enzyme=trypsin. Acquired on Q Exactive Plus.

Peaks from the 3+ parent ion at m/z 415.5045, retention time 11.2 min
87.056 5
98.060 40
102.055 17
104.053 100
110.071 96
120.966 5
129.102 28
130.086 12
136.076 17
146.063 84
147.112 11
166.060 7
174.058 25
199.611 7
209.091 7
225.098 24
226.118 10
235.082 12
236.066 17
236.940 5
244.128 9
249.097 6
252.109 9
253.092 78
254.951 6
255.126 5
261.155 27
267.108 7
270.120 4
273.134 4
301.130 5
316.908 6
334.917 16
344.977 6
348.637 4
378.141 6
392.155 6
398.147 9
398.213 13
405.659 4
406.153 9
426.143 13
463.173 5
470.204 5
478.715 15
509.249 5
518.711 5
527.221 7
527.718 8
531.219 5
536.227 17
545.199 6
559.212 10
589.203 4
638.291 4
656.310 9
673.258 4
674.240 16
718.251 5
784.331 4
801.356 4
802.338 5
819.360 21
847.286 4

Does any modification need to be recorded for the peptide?
Yes, specifically acetylation on the N-terminus.

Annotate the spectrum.
m/z 104.053: M immonium
m/z 110.071: H immonium
m/z 146.063: a1
m/z 253.092: int(DH)
m/z 129.102: y1-18
m/z 261.155: y2
m/z 174.058: b1
m/z 225.098: int(DH-28)
m/z 819.360: y6
m/z 536.227: y8^2
m/z 136.076: Y immonium
m/z 102.055: E immonium
m/z 478.715: y7^2
m/z 398.213: y3
m/z 426.143: b3
m/z 130.086: y1-17
m/z 147.112: y1
m/z 559.212: int(HYEE)
m/z 398.147: a3
m/z 244.128: y2-17
m/z 252.109: int(HN)
m/z 527.718: y8-17^2
m/z 199.611: y3^2
m/z 267.108: int(EH)
m/z 527.221: y8-18^2
m/z 545.199: int(DHYE)
m/z 249.097: int(EH-18)
m/z 718.251: b5
m/z 301.130: int(HY)
m/z 802.338: y6-17
m/z 87.056: N immonium
m/z 255.126: y4-18^2
m/z 470.204: y7-17^2
m/z 509.249: y4-18
m/z 589.203: b4
m/z 273.134: int(HY-28)
m/z 638.291: y5-18
m/z 847.286: b6
m/z 801.356: y6-18

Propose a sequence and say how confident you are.
(ac)-MDHYEEHNK (0.99)

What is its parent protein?
Uncharacterized protein LOC431885 isoform X1 (actn1.S, A0A8J0TMH9), residues 1 to 9; the same sequence is also encoded elsewhere (other genes: 1).

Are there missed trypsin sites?
Zero missed sites.

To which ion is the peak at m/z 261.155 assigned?
m/z 261.155 is identified as y2, representing the last 2 residues (NK), charge 1+.